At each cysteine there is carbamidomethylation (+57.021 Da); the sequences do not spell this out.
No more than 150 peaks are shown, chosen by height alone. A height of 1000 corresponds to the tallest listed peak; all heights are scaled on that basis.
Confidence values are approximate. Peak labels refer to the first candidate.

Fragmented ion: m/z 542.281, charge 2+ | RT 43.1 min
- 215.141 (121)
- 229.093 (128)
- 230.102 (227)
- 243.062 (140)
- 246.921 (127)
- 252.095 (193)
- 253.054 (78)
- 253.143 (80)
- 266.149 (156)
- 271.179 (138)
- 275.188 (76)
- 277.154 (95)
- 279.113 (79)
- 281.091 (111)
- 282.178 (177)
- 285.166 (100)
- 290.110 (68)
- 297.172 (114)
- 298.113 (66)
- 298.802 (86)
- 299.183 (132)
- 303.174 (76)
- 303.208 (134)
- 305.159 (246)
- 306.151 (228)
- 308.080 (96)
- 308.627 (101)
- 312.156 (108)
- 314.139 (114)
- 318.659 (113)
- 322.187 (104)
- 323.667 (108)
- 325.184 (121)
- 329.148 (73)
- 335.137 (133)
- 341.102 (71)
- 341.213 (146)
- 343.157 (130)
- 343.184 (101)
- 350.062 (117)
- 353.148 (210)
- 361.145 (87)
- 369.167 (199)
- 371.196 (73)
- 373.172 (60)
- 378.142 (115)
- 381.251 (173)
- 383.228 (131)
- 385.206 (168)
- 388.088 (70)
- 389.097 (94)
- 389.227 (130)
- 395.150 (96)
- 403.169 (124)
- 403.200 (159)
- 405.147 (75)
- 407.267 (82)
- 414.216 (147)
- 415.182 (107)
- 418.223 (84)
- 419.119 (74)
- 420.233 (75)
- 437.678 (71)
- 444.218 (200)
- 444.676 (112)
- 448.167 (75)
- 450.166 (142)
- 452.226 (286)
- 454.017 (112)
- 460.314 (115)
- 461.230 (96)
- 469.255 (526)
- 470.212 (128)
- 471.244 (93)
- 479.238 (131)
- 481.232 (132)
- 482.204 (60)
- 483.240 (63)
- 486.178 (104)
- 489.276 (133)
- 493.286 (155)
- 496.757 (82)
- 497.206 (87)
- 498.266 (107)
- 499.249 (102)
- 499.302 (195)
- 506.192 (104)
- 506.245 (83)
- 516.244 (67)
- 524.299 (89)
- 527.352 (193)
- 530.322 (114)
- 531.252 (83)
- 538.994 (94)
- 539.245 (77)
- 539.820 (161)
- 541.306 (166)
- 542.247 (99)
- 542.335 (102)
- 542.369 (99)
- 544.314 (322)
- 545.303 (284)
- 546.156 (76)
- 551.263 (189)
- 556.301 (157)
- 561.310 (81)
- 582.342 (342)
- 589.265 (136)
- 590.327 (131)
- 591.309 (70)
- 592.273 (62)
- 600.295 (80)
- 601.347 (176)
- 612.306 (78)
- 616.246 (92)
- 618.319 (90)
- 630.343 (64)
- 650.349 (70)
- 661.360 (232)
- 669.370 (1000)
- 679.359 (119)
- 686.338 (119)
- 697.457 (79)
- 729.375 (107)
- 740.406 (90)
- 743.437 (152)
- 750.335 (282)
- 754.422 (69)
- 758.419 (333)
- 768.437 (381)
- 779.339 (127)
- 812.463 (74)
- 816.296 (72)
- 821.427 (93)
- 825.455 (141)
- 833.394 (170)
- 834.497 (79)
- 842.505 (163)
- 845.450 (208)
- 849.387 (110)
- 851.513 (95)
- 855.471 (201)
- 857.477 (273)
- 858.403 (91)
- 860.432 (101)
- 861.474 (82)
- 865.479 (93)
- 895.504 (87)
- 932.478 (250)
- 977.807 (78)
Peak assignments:
mz,ion
229.093,b2
298.113,b3-H2O
305.159,y2-NH3
322.187,y2
452.226,y3-NH3
469.255,y3
582.342,y4
669.370,y5
768.437,y6
855.471,y7
First choice: NNSVSLFFR
Confidence: high
Runners-up: nothing close
Mods: none
Monoisotopic mass: 1082.5509 Da
Bond coverage: 6 of 8
Neutral mass: 1082.547 Da
Residues the ladder does not order: F8-R9

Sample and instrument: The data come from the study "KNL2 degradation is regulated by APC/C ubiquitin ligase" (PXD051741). Material from Arabidopsis thaliana was analysed. The digestion used trypsin. Run on maXis.